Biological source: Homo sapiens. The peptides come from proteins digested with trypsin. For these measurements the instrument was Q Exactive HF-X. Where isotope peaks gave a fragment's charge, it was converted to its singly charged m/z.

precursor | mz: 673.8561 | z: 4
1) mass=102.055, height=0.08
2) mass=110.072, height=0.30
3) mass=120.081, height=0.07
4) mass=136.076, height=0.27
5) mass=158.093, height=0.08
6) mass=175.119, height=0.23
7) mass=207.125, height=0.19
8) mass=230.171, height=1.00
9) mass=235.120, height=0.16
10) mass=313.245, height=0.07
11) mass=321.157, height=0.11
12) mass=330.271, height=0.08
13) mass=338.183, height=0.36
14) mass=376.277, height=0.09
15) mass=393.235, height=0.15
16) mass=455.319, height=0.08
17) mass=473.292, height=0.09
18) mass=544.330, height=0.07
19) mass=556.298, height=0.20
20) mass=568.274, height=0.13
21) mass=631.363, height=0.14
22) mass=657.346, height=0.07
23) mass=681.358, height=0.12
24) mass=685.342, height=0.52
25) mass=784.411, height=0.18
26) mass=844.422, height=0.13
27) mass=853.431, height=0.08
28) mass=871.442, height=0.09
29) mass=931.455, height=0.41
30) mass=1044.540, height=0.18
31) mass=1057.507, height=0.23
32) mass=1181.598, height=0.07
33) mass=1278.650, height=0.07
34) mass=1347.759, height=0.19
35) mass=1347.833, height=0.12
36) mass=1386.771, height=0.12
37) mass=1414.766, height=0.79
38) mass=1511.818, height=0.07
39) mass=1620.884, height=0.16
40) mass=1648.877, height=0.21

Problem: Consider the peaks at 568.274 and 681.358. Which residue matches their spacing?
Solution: The two peaks differ by 113.084; this matches leucine or isoleucine (L/I), residue mass 113.084.

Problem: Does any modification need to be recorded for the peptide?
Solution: The answer is yes: a TMT 6/10/11-plex tag on the N-terminus and a TMT 6/10/11-plex tag on K8.

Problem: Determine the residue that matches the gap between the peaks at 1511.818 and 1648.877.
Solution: The step is 137.059; histidine (H) has residue mass 137.059 and matches it.

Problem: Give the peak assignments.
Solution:
ion	m/z
imm(E)	102.055
imm(H)	110.072
imm(Y)	136.076
y1-17	158.093
y1	175.119
internal-PH-28	207.125
cleaved tag	230.171
internal-PH	235.120
y2-17	321.157
y2	338.183
b1	393.235
internal-K(tmt)P	455.319
internal-DK(tmt)	473.292
internal-ADK(tmt)	544.330
b2	556.298
y4	568.274
internal-SADK(tmt)	631.363
a3	657.346
y5	681.358
b3	685.342
b4	784.411
y6	844.422
b5-18	853.431
b5	871.442
y7	931.455
y8	1044.540
b7	1057.507
y9	1181.598
y10	1278.650
a8	1386.771
b8	1414.766
b9	1511.818
a10	1620.884
b10	1648.877

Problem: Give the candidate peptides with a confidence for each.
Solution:
1) (tmt)-YYEVSADK(tmt)PHLSYLTEYR, 0.99